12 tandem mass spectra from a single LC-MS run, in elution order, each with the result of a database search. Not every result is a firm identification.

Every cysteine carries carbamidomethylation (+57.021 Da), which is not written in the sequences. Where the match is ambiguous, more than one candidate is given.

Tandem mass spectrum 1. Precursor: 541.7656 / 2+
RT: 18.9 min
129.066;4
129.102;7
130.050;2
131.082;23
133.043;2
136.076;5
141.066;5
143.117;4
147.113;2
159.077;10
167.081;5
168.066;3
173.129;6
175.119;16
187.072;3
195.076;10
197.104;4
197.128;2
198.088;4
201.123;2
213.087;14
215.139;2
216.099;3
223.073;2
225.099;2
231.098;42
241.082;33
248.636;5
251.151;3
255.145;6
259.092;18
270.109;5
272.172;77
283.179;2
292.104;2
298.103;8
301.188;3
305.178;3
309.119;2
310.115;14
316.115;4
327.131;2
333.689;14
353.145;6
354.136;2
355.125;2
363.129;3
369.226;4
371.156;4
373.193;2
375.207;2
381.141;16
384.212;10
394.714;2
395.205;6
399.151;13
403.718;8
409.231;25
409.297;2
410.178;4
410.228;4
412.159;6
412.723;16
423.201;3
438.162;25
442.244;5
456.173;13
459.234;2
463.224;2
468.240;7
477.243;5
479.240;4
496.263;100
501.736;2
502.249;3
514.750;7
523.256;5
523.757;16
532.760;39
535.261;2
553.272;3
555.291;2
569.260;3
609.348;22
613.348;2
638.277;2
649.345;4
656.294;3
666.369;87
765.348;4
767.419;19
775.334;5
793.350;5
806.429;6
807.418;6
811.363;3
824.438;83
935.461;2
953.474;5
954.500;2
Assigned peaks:
y1	175.12
y2	272.17
y3	409.23
y4	496.26
y5	609.35
y5 2+	305.18
y6	666.37
y6 2+	333.69
y7	767.42
y7 2+	384.21
y8	824.44
y8 2+	412.72
y9	953.47
y9 2+	477.24
b2	259.09
b3	316.12
b8	811.36
y2-NH3	255.15
y4-NH3	479.24
y6-NH3	649.35
y7-H2O 2+	375.21
y8-H2O	806.43
y8-NH3	807.42
y8-H2O 2+	403.72
y9-H2O 2+	468.24
b2-H2O	241.08
b3-H2O	298.10
b4-H2O	399.15
b5-H2O	456.17
b6-H2O	569.26
b7-H2O	656.29
b8-H2O	793.35
a2	231.10
prec-H2O 2+	532.76
internal GT-CO	131.08
internal GT-H2O	141.07
internal GT	159.08
internal IS-CO	173.13
internal EG	187.07
internal SH-CO	197.10
internal GTG-H2O	198.09
internal IS	201.12
internal GTG	216.10
internal SH	225.10
internal GISH	395.21
Best match: EEGTGISHPR (confidence 0.99)
Monoisotopic mass: 1081.5152 Da
Mass error: +1.3 ppm
Bonds covered: 9 of 9
Precursor neutral mass: 1081.517 Da
Order not fixed by the main ion series: none

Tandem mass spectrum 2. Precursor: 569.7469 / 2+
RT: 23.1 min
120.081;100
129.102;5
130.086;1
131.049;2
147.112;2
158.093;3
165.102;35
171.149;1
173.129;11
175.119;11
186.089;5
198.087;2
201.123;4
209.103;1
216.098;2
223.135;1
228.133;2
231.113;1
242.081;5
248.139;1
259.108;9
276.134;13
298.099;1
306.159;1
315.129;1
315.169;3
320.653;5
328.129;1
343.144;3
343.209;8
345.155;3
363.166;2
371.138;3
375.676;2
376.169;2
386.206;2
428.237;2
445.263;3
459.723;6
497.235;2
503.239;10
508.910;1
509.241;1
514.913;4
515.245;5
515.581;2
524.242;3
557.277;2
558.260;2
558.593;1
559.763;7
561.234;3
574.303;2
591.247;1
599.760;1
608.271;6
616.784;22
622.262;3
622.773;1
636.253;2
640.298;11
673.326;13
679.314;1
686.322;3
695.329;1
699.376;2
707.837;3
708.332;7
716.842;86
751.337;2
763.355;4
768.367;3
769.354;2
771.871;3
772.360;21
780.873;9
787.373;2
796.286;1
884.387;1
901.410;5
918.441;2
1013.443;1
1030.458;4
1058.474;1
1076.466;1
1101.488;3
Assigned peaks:
y1	175.12
y3	343.21
y4	503.24
y5	640.30
y5 2+	320.65
b3	371.14
b5	636.25
b6	796.29
y1-NH3	158.09
y6-NH3	751.34
y6-NH3 2+	376.17
a3	343.14
prec-NH3 2+	561.23
Best match: CN[Ammonia-loss]LQHCPAR (confidence 0.25); or CNLQ[Ammonia-loss]HCPAR (confidence 0.15)
Precursor neutral mass: 1137.479 Da

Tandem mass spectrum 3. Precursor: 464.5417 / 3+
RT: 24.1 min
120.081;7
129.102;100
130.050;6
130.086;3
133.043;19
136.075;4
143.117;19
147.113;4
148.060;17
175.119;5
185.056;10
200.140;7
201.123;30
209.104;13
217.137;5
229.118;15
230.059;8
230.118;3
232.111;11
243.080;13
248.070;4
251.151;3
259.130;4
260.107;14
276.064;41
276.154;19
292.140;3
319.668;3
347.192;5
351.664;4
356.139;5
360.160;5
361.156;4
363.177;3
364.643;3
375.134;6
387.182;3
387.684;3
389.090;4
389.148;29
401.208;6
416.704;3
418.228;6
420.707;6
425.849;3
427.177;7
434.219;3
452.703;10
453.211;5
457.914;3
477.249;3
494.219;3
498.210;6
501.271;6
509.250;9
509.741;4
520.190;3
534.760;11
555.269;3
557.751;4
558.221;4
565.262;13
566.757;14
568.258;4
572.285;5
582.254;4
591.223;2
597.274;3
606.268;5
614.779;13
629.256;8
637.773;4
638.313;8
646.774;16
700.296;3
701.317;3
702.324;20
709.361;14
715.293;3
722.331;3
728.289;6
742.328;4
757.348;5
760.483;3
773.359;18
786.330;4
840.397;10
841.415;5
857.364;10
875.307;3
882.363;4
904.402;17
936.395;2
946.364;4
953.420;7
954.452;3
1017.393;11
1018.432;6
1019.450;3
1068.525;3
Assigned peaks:
y1	148.06
y2	276.15
y3	347.19
y4	418.23
y5	565.26
y6	702.32
y6 2+	351.66
y7	773.36
y7 2+	387.18
y8	904.40
y8 2+	452.70
y9 2+	509.25
y10 2+	566.76
y11 2+	646.77
b2	260.11
b3	375.13
y1-H2O	130.05
y2-NH3	259.13
y4-NH3	401.21
y6-CH4SO 2+	319.67
y7-CH4SO	709.36
y8-CH4SO	840.40
y8-CH4SO 2+	420.71
y9-CH4SO 2+	477.25
y10-CH4SO 2+	534.76
y10-H2O 2+	557.75
y11-CH4SO 2+	614.78
y11-H2O 2+	637.77
a2	232.11
internal AHM[Oxidation]	356.14
internal DLM	360.16
internal CDL	389.15
internal AHM[Oxidation]A	427.18
internal CDLM	520.19
immonium C(cam)	133.04
Best match: VCDLMAHM[Oxidation]AAKE (confidence 0.75)
Precursor neutral mass: 1390.603 Da

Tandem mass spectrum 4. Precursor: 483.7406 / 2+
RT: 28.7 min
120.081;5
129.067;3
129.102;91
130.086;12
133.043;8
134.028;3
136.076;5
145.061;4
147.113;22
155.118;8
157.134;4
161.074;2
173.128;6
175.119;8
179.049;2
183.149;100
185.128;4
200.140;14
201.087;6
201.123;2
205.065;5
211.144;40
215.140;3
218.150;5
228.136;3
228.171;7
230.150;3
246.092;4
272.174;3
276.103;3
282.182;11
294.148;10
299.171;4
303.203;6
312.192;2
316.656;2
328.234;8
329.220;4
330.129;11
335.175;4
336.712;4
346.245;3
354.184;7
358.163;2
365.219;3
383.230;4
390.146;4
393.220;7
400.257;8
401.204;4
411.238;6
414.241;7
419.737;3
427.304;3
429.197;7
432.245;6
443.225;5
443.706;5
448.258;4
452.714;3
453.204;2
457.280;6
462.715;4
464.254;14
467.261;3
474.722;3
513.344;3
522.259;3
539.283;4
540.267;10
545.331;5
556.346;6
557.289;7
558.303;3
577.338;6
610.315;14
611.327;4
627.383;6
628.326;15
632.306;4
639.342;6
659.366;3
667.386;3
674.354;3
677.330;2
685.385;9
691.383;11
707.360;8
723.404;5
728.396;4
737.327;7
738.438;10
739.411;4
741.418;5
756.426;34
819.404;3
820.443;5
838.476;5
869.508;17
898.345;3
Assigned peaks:
y1	147.11
y2	294.15
y3	393.22
y4	464.25
y5	577.34
y6	691.38
b2	145.06
b3	276.10
b4	390.15
y1-H2O	129.10
y1-NH3	130.09
y2-CH4SO	230.15
y3-CH4SO	329.22
y4-CH4SO	400.26
y5-CH4SO	513.34
y6-CH4SO	627.38
y6-NH3	674.35
Best match: SGMNIAVM[Oxidation]K (confidence 0.90)
Monoisotopic mass: 965.4674 Da
Mass error: -0.8 ppm
Bonds covered: 7 of 8
Precursor neutral mass: 965.467 Da
Order not fixed by the main ion series: S1-G2

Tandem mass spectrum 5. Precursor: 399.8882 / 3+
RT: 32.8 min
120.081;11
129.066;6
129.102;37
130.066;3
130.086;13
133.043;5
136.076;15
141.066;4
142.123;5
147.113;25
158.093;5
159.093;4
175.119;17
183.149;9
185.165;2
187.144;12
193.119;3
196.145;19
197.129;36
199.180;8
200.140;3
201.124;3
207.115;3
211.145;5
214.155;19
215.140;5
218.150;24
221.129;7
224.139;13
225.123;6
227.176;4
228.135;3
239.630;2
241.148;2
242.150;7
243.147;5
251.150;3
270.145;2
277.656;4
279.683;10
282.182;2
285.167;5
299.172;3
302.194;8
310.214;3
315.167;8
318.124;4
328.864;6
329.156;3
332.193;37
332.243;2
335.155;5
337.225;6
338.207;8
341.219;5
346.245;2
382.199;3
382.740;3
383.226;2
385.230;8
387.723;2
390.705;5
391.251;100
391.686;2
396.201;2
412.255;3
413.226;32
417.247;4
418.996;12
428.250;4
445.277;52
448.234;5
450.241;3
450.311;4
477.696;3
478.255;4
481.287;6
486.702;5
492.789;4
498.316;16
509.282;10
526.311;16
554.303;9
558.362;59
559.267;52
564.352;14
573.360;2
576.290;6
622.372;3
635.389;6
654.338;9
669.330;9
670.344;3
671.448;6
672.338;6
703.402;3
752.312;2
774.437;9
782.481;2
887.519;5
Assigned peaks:
y1	175.12
y2	335.16
y3	448.23
y4	559.27
b3	285.17
b4	413.23
b4 2+	207.12
b5	526.31
y1-NH3	158.09
y2-NH3	318.12
b4-NH3	396.20
b5-NH3	509.28
b6-NH3	622.37
a4	385.23
a5	498.32
immonium C(cam)	133.04
Best match: RAGQLLQ[Ammonia-loss]LCR (confidence 0.60)
Precursor neutral mass: 1196.643 Da

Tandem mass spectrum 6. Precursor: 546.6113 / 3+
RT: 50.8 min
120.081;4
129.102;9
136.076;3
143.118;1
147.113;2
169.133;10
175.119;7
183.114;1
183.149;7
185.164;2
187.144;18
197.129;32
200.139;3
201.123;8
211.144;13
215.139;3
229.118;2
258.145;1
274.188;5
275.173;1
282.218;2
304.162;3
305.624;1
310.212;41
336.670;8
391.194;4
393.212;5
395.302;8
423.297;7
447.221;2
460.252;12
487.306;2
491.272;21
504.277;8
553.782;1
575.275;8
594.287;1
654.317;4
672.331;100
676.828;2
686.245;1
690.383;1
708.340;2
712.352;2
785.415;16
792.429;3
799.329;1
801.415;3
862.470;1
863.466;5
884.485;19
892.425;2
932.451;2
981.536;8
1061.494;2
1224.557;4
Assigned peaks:
y1	175.12
y2	304.16
y3	391.19
y4	504.28
y7	801.42
y8	932.45
y9	1061.49
y10	1224.56
y11 2+	676.83
y12 2+	712.35
b2	215.14
b2-H2O	197.13
a2	187.14
immonium Y	136.08
Best match: TIAKYEMDT[Dehydrated]VLSER (confidence 0.50); or TIAKYEMD[Dehydrated]TVLSER (confidence 0.35)
Precursor neutral mass: 1636.812 Da

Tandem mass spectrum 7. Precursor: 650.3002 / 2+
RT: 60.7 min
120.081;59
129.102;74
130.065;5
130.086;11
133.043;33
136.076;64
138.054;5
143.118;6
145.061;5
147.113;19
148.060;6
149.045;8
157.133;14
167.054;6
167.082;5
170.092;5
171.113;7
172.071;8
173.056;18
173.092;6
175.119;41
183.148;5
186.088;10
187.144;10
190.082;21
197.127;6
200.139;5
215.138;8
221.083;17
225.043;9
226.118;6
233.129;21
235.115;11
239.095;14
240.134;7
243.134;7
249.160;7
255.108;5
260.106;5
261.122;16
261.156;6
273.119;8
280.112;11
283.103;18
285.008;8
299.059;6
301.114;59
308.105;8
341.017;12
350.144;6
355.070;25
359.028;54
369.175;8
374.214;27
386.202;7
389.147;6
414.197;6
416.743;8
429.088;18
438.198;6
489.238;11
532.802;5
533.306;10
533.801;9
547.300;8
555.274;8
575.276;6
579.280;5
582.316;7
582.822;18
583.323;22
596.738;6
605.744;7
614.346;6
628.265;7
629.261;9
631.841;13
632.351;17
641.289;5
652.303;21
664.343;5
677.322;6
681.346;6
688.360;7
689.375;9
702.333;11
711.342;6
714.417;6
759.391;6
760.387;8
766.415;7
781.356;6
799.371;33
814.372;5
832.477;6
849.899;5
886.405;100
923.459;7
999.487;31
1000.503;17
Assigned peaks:
y1	175.12
y4	374.21
y5	489.24
y6	652.30
y7	799.37
y8	886.41
y9	999.49
b2	173.06
b3	301.11
b4	414.20
y7-H2O	781.36
y10-H2O 2+	555.27
b3-H2O	283.10
a2	145.06
a3	273.12
a4	386.20
prec-H2O 2+	641.29
immonium F	120.08
immonium Y	136.08
Best match: N[Deamidated]GQISFYDAGAR (confidence 0.95)
Monoisotopic mass: 1298.5891 Da
Mass error: -2.5 ppm
Bonds covered: 8 of 11
Precursor neutral mass: 1298.586 Da
Order not fixed by the main ion series: N1-G2, A9-A11

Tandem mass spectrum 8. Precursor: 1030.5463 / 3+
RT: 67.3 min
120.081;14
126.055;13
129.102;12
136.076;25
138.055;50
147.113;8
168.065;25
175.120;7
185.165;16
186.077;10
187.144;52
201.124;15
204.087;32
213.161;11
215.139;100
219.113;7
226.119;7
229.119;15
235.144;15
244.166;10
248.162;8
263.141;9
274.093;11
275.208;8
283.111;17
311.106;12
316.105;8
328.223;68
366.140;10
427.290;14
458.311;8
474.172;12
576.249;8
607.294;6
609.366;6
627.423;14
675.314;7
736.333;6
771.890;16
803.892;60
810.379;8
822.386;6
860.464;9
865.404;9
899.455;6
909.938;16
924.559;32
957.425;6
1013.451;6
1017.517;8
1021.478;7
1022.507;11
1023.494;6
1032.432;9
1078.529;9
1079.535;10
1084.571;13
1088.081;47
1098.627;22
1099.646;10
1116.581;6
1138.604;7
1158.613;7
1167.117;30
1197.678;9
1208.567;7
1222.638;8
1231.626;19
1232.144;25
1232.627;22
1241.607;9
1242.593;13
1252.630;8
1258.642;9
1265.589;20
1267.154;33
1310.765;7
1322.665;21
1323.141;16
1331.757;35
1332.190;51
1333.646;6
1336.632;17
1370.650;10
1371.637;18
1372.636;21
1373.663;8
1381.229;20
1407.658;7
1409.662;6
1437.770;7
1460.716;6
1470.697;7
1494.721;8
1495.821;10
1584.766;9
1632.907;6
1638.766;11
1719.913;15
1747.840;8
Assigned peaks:
y1	147.11
y2	275.21
y6	627.42
y9	924.56
y10	1084.57
y11	1197.68
y12	1310.77
y14	1495.82
y15	1632.91
y16	1719.91
y16 2+	860.46
y20 2+	1088.08
y21 2+	1138.60
y22 2+	1167.12
y24 2+	1267.15
y26 2+	1381.23
y27 2+	1437.77
b2	215.14
b3	328.22
b4	427.29
b23 2+	1231.63
y1-H2O	129.10
y22-NH3 2+	1158.61
y23-H2O 2+	1222.64
y24-NH3 2+	1258.64
y25-H2O 2+	1322.67
y25-NH3 2+	1323.14
b6-H2O	609.37
b12-H2O	1252.63
a2	187.14
Best match: TLLVEAEGTPQMVSHNALLCPAEGPVVKK via the M+1 peak (confidence 0.99)
Monoisotopic mass: 3087.6097 Da
Bonds covered: 17 of 28
Precursor neutral mass: 3088.617 Da (M+1 peak)
Order not fixed by the main ion series: T1-L2, A6-E7, P10-V13, N16-A17, P21-E23, G24-V27

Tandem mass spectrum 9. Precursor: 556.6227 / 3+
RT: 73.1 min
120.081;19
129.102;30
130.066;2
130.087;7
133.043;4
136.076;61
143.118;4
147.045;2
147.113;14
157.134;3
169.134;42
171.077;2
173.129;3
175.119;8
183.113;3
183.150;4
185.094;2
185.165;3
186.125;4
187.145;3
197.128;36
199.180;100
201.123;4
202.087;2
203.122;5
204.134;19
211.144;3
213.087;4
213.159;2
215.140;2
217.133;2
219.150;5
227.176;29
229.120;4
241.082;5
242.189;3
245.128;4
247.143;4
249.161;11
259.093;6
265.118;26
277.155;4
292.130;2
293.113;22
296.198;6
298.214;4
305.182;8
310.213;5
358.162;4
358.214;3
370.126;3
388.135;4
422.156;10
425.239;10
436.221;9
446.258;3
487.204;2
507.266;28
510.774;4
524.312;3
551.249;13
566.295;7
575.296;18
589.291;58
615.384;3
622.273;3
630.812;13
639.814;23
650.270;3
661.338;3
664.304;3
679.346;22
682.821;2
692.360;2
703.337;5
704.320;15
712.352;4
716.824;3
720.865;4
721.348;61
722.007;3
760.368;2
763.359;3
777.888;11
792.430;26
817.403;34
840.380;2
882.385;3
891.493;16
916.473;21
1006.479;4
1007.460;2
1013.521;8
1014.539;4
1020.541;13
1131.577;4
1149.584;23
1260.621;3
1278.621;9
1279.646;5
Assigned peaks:
y1	147.11
y2	204.13
y3	305.18
y4	436.22
y5	551.25
y6	679.35
y7	792.43
y8	891.49
y9	1020.54
y9 2+	510.77
y10	1149.58
y10 2+	575.30
y11	1278.62
y11 2+	639.81
y12 2+	721.35
y13 2+	777.89
b2	227.18
y1-H2O	129.10
y1-NH3	130.09
y2-H2O	186.13
y6-H2O	661.34
y10-H2O	1131.58
y10-H2O 2+	566.30
y11-H2O	1260.62
y11-H2O 2+	630.81
a2	199.18
internal VL-CO	185.17
internal EV-CO	201.12
internal VL	213.16
internal EV	229.12
internal Q[Deamidated]E-H2O	241.08
internal LY-CO	249.16
internal Q[Deamidated]E	259.09
internal YQ[Deamidated]-CO	265.12
internal LY	277.16
internal YQ[Deamidated]	293.11
internal EEV	358.16
internal Q[Deamidated]EE-H2O	370.13
internal Q[Deamidated]EE	388.14
internal YQ[Deamidated]E	422.16
internal Q[Deamidated]EEV	487.20
immonium Y	136.08
Best match: LLYQ[Deamidated]EEVLKDMTGK (confidence 0.99)
Monoisotopic mass: 1666.8488 Da
Mass error: -1.5 ppm
Bonds covered: 13 of 13
Precursor neutral mass: 1666.846 Da
Order not fixed by the main ion series: none

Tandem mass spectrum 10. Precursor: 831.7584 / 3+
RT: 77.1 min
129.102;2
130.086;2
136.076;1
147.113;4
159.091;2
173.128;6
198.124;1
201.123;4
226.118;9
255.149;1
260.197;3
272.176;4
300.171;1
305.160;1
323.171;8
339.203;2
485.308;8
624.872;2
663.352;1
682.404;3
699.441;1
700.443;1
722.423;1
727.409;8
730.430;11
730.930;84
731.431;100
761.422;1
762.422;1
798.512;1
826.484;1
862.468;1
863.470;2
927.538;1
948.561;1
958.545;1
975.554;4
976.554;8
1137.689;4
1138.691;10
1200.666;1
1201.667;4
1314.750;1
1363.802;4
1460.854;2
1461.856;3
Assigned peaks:
y6	727.41
y7	826.48
y8	927.54
b2	300.17
a2	272.18
immonium W	159.09
Best match: WIMTAAHVLQEN[Deamidated]GNTVPNEVLR (confidence 0.40); or WIMTAAHVLQENGN[Deamidated]TVPNEVLR (confidence 0.10); or WIMTAAHVLQ[Deamidated]ENGNTVPNEVLR (confidence 0.05)
Precursor neutral mass: 2492.253 Da

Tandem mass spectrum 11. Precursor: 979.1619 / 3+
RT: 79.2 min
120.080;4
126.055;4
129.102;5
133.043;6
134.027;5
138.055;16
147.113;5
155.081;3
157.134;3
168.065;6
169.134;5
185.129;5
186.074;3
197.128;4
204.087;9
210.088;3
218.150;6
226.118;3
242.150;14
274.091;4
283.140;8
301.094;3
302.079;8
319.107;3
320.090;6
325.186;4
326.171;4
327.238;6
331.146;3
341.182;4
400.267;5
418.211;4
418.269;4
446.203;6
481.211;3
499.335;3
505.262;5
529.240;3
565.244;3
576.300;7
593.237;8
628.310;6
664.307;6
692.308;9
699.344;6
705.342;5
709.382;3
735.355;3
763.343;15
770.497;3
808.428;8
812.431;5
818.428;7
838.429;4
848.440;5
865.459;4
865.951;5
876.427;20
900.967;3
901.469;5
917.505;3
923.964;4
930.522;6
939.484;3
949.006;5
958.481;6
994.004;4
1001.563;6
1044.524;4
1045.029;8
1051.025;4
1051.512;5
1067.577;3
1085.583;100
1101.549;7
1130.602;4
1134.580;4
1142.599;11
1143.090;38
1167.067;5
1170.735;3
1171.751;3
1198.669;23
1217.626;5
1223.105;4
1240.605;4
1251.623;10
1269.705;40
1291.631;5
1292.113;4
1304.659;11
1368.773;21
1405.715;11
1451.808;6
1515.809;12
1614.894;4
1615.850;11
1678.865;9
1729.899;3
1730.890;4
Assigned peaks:
y1	147.11
y3	400.27
y4	499.34
y7	770.50
y8	930.52
y9	1001.56
y10	1130.60
y11	1217.63
y12	1304.66
y13	1405.72
y15	1615.85
y15 2+	808.43
y16	1729.90
y16 2+	865.46
y17 2+	900.97
y18 2+	958.48
y19 2+	994.00
y20 2+	1051.03
y21 2+	1101.55
y22 2+	1167.07
y23 2+	1240.61
b2	185.13
b3	242.15
y1-H2O	129.10
a2	157.13
immonium F	120.08
immonium C(cam)	133.04
y17 2+ 13C	901.47
y16 13C	1730.89
Best match: LAGLTFMTNAN[Deamidated]ANPLTSSEACTAVVRPK (confidence 0.50); or LAGLTFMTNANAN[Deamidated]PLTSSEACTAVVRPK (confidence 0.45)
Precursor neutral mass: 2934.464 Da

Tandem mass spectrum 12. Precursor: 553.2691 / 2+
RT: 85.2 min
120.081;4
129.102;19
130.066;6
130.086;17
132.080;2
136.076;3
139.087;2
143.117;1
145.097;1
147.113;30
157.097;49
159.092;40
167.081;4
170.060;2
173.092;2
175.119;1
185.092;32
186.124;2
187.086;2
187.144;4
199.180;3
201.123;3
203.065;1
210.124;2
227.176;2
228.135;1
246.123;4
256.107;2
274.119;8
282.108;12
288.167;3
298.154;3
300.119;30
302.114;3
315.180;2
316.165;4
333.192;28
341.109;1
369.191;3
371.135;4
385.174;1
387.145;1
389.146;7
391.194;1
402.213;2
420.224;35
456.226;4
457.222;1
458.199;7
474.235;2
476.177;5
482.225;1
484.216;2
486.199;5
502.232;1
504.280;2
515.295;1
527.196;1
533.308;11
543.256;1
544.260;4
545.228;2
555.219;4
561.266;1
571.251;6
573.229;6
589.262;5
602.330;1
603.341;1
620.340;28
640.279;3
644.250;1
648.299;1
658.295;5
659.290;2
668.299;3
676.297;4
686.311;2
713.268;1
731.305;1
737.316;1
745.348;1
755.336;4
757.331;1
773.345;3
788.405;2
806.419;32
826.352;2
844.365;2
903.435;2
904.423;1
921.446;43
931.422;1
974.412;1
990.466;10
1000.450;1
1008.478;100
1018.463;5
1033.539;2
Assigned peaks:
y1	147.11
y2	333.19
y3	420.22
y4	533.31
y5	620.34
y6	806.42
y7	921.45
y8	1008.48
b2	185.09
b3	300.12
b4	486.20
b5	573.23
b6	686.31
b7	773.35
y1-H2O	129.10
y1-NH3	130.09
y2-H2O	315.18
y2-NH3	316.17
y3-H2O	402.21
y4-H2O	515.30
y5-H2O	602.33
y6-H2O	788.41
y7-H2O	903.44
y7-NH3	904.42
y8-H2O	990.47
b2-H2O	167.08
b3-H2O	282.11
b5-H2O	555.22
b6-H2O	668.30
b7-H2O	755.34
a2	157.10
a4	458.20
a7	745.35
prec-H2O 2+	544.26
internal SL	201.12
internal SD	203.07
internal WS-CO	246.12
internal WS-H2O	256.11
internal WS	274.12
internal DW	302.11
internal SDW-H2O	371.14
internal SDW	389.15
internal WSLS	474.24
internal SDWS	476.18
internal DWSL	502.23
immonium W	159.09
Best match: PSDWSLSWK (confidence 0.99)
Monoisotopic mass: 1104.5240 Da
Mass error: -0.3 ppm
Bonds covered: 8 of 8
Precursor neutral mass: 1104.524 Da
Order not fixed by the main ion series: none

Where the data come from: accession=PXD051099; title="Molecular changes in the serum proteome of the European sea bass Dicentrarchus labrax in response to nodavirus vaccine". Biological source: Dicentrarchus labrax. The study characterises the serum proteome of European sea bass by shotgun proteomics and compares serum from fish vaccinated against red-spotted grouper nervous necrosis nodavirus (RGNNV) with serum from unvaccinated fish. Sample details: material: blood serum. Proteins were proteolysed with trypsin. Note that the instrument was Orbitrap Exploris 480.